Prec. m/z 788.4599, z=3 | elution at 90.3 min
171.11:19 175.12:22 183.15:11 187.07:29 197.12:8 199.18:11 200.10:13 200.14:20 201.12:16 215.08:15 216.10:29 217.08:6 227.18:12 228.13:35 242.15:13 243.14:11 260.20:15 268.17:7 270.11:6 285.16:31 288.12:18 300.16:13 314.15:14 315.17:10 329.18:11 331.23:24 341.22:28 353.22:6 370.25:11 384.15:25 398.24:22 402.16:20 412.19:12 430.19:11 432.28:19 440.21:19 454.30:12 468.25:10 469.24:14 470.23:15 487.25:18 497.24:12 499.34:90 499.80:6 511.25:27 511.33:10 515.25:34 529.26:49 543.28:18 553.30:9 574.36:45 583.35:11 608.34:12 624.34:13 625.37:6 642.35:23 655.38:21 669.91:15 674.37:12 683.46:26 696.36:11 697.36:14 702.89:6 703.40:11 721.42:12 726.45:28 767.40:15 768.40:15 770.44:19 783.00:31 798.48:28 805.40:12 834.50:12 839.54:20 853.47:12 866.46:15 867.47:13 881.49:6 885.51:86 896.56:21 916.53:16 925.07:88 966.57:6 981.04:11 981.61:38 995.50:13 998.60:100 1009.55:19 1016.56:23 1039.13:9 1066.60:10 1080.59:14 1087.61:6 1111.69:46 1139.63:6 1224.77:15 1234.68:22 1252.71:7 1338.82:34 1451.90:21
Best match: ADTNLGNLLLNLILSDAIPVKR
Estimated probability: 99%
Runners-up: nothing close
Error: -0.2 ppm | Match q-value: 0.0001 | Taxon: Psylliodes chrysocephalus | Neutral mass: 2362.358 Da | Order not shown by the fragments: A1-D2, A17-I18, P19-K21
Explained peaks: 171.11: internal-LG, 175.12: y1+, 187.07: b2+, 199.18: internal-LL-CO, 200.14: internal-NL-CO, 201.12: internal-LS, 216.10: internal-TN, 217.08: internal-DT, 227.18: internal-LL, 228.13: internal-NL, 270.11: b3-H2O+, 285.16: internal-NLG, 288.12: b3+, 300.16: internal-DAI, 329.18: internal-TNL, 341.22: internal-NLL, 384.15: b4-H2O+, 398.24: internal-LGNL, 402.16: b4+, 454.30: internal-NLLL, 487.25: a5+, 497.24: b5-H2O+, 499.34: y4+, 499.80: y9++, 515.25: b5+, 669.91: y12++, 683.46: y6+, 726.45: y13++, 783.00: y14++, 798.48: y7+, 839.54: y15++, 885.51: y8+, 896.56: y16++, 925.07: y17++, 981.61: y18++, 998.60: y9+, 1111.69: y10+, 1224.77: y11+, 1234.68: b12-H2O+, 1338.82: y12+, 1451.90: y13+

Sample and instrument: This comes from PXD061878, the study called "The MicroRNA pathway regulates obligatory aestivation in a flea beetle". Source organism: Psylliodes chrysocephalus. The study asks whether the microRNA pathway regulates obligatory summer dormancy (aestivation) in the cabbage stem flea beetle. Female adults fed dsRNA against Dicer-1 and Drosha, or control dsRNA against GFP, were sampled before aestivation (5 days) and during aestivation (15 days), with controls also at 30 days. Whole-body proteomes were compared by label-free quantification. Experimental condition: material: whole body, adult females (pool of 4). Proteins were digested with trypsin. Tandem mass spectra were obtained on Q Exactive by means of HCD fragmentation.